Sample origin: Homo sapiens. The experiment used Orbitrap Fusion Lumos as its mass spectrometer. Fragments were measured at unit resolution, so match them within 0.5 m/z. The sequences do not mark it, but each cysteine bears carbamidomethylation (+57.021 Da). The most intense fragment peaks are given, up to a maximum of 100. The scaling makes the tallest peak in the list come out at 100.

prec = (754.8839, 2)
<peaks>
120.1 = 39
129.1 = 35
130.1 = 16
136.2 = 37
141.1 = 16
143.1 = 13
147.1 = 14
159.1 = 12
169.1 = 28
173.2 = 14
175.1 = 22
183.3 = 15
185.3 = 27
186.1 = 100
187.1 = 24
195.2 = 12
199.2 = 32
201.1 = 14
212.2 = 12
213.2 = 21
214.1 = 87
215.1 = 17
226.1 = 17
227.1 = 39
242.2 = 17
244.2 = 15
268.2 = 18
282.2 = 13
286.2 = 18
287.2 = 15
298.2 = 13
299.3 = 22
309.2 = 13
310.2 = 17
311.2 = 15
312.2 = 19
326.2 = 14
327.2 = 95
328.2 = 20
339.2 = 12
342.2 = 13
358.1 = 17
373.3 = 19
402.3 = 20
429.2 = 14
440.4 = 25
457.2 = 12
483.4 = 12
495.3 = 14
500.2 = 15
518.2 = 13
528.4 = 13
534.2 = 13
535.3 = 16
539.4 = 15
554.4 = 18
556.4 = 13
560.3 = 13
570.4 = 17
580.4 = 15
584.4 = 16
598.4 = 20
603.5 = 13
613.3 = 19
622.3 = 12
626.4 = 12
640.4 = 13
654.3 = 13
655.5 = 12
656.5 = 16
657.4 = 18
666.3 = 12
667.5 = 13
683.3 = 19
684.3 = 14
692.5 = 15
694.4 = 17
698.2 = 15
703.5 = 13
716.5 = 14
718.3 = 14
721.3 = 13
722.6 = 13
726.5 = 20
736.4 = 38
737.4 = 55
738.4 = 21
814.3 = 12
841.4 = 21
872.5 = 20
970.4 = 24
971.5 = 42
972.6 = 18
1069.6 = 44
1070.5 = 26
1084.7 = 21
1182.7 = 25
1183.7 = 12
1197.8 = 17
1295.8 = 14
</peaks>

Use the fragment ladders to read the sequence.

The precursor, m/z 754.8839 with charge state 2+, has neutral mass 1507.753 Da.

Series: y; read from: C-terminus; start: water plus a proton (19.018):
y1 147.1: +128.1 = K/Q
y(n) 500.2: +353.1 = a stretch of undetermined residues
y(n) 613.3: +113.1 = L/I
y(n) 726.5: +113.2 = L/I
y(n) 841.4: +114.9 = D
y(n) 970.4: +129.0 = E
y(n) 1069.6: +99.2 = V
y(n) 1182.7: +113.1 = L/I
y(n) 1295.8: +113.1 = L/I
Step from the final y ion to the whole peptide (MH+): 213.0 = a gap that could be G + R, or N + V

The b ladder begins at 1.007 (a proton) and is read from the N-terminus:
b2 214.1: +213.1 = a gap that could be G + R, or N + V
b3 327.2: +113.1 = L/I
b4 440.4: +113.2 = L/I
b5 539.4: +99.0 = V

Reading, N- to C-terminus: {213.1}LLVEDLL{353.1}(K/Q) (unresolved stretches are given as masses). L = Leu or Ile.

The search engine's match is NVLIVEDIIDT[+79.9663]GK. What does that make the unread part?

NV accounts for the 213.1 gap (calc. 213.111).
DT[+79.9663]G accounts for the 353.1 gap (calc. 353.062).
Total: 1507.753 Da calculated, 1507.753 Da from the precursor.

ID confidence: 99%
Assignments: 147.1 = y1 | 500.2 = y4 | 613.3 = y5 | 726.5 = y6 | 841.4 = y7 | 970.4 = y8 | 1069.6 = y9 | 1182.7 = y10 | 1295.8 = y11 | 214.1 = b2 | 327.2 = b3 | 440.4 = b4 | 539.4 = b5 | 129.1 = y1-H2O | 402.3 = y4-H3PO4 | 872.5 = y8-H3PO4 | 971.5 = y9-H3PO4 | 1084.7 = y10-H3PO4 | 1197.8 = y11-H3PO4 | 309.2 = b3-H2O | 310.2 = b3-NH3 | 186.1 = a2 | 299.3 = a3 | 972.6 = y9-H3PO4 M+1 | 1070.5 = y9 M+1 | 1183.7 = y10 M+1